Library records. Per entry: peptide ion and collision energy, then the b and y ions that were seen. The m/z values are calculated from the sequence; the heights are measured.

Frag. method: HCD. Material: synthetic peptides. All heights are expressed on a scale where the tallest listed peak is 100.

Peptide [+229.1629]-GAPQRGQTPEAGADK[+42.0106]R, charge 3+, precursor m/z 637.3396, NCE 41
175.12 19 y1+
287.19 7 b1+
345.22 100 y2+
358.23 27 b2+
370.22 4 b5++
398.73 2 b6++
443.22 3 y8++
455.28 2 b3+
460.25 1 y3+
462.76 4 b7++
513.29 4 b8++
531.29 1 y4+
583.34 9 b4+
588.31 6 y5+
626.34 14 b10++
659.35 10 y6+
661.85 4 b11++
664.34 1 y12++
690.37 6 b12++
725.88 3 b13++
776.89 2 y14++
783.40 20 b14++
788.39 4 y7+
796.46 1 b6+
885.44 15 y8+
986.49 2 y9+
1171.57 4 y11+

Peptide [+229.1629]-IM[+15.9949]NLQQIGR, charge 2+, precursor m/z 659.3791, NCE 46
175.12 100 y1+
232.14 33 y2+
343.25 73 b1+
345.22 25 y3+
473.28 18 y4+
490.29 18 b2+
601.34 18 y5+
604.33 42 b3+
714.43 22 y6+
717.42 11 b4+
828.47 37 y7+
845.48 7 b5+

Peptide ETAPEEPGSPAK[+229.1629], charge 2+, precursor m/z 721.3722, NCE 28
231.10 2 b2+
302.13 2 b3+
376.28 8 y1+
393.24 13 y6++
399.19 2 b4+
447.31 2 y2+
457.76 4 y7++
528.23 4 b5+
544.37 46 y3+
570.81 33 y9++
606.33 7 y10++
631.40 6 y4+
657.27 13 b6+
688.42 6 y5+
785.47 100 y6+
898.38 2 b9+
914.51 5 y7+
1043.56 1 y8+
1140.61 2 y9+

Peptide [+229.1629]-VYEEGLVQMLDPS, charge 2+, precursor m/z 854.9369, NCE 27
203.10 100 y2+
318.13 15 y3+
621.34 6 b3+
807.41 14 b5+
920.49 44 b6+
1019.56 39 b7+
1147.62 27 b8+
1278.66 14 b9+
1391.74 12 b10+
1506.77 54 b11+

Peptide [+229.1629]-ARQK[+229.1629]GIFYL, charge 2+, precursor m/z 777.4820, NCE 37
132.10 2 y1+
295.17 13 y2+
301.21 10 b1+
457.31 19 b2+
471.82 11 b4++
500.33 28 b5++
556.87 67 b6++
585.37 7 b3+
630.40 100 b7++
711.93 46 b8++
942.62 3 b4+
969.60 4 y6+
999.65 3 b5+
1097.66 6 y7+
1112.73 4 b6+
1253.76 3 y8+
1259.80 3 b7+